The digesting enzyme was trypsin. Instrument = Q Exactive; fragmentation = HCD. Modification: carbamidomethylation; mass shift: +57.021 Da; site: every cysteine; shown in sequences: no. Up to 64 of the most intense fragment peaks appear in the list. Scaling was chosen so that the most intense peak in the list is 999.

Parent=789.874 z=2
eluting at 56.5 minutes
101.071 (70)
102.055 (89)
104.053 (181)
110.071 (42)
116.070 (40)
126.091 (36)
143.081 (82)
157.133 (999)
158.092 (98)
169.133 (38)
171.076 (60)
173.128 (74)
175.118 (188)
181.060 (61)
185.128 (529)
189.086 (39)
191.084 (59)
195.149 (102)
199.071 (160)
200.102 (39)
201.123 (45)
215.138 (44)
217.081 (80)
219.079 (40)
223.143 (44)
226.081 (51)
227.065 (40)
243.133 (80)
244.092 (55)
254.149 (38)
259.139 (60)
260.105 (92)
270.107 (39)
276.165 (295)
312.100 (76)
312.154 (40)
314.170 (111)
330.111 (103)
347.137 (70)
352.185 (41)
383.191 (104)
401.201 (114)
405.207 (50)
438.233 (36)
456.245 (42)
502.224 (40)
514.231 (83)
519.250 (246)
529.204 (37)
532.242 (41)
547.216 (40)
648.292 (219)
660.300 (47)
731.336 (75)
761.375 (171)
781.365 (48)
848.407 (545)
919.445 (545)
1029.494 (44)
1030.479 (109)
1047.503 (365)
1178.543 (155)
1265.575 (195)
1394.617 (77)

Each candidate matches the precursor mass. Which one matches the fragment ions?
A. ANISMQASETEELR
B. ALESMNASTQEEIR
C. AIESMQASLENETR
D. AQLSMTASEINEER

(C)

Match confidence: high
Identified fragments:
mz,ion
101.071,immonium Q
102.055,immonium E
104.053,immonium M
157.133,a2
158.092,y1-NH3
173.128,SL-CO internal
175.118,y1
185.128,b2
189.086,ES-CO internal
191.084,SM-CO internal
199.071,ES-H2O internal
200.102,QA internal
201.123,SL internal
215.138,IE-CO internal
217.081,ES internal
219.079,SM internal
226.081,EN-H2O internal
243.133,IE internal
244.092,EN internal
259.139,y2-NH3
260.105,MQ internal
276.165,y2
314.170,b3
347.137,SMQ internal
383.191,b4-H2O
401.201,b4
405.207,y3
502.224,y4-NH3
514.231,b5-H2O
519.250,y4
532.242,b5
648.292,y5
660.300,b6
731.336,b7
761.375,y6
781.365,precursor-NH3++
848.407,y7
919.445,y8
1029.494,y9-H2O
1030.479,y9-NH3
1047.503,y9
1178.543,y10
1265.575,y11
1394.617,y12